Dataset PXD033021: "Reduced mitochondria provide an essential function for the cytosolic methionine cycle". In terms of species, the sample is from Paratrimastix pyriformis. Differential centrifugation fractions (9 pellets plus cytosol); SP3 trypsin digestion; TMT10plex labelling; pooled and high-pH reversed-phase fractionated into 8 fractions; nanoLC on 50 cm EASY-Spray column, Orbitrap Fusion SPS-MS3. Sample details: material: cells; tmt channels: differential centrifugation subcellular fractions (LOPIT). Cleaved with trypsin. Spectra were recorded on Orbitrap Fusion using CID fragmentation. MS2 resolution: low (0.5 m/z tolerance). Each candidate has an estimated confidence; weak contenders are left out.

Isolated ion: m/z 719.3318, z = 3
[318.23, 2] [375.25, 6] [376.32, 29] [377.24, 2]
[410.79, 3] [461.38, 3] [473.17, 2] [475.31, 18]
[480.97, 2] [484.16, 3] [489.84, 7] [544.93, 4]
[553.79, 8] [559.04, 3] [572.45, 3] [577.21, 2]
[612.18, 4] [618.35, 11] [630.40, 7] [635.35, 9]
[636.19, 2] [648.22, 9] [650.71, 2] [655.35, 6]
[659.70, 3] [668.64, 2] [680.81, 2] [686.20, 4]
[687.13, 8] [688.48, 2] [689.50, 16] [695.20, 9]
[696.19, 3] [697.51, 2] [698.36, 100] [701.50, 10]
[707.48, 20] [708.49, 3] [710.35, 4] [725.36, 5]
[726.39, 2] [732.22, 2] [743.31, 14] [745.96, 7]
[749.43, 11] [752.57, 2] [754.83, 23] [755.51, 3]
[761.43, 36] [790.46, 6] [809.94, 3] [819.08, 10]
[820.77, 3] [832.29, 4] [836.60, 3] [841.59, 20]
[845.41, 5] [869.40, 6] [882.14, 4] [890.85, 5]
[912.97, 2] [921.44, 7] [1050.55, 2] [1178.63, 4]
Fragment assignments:
y3 2+: 318.23
y4 2+: 375.25
y1: 376.32
y1 iso1: 377.24
y5 2+: 410.79
y2: 475.31
y7 2+: 489.84
y8 2+: 553.79
b6: 577.21
y3: 635.35
y3 iso1: 636.19
b7: 648.22
y10-H2O 2+: 689.50
b14-H2O 2+: 695.20
y10 2+: 698.36
b8-H2O: 743.31
y4: 749.43
y11 2+: 754.83
b15 2+: 761.43
y12 2+: 790.46
y13 2+: 819.08
b16 2+: 841.59
y14 2+: 869.40
b17 2+: 890.85
Possible sequences:
- ESDSTGAIC(+57.02)EQGTANC(+57.02)VK(+229.16): 99%
Calculated monoisotopic mass: 2154.9724 Da | Precursor mass error: +0.5 ppm | From protein: PSI domain-containing protein (PAPYR_1971, A0ABQ8USA2) | Position in protein: 88-105 | Neutral mass: 2154.974 Da | Order taken from the database: E1-S4, C9-E10, G12-T13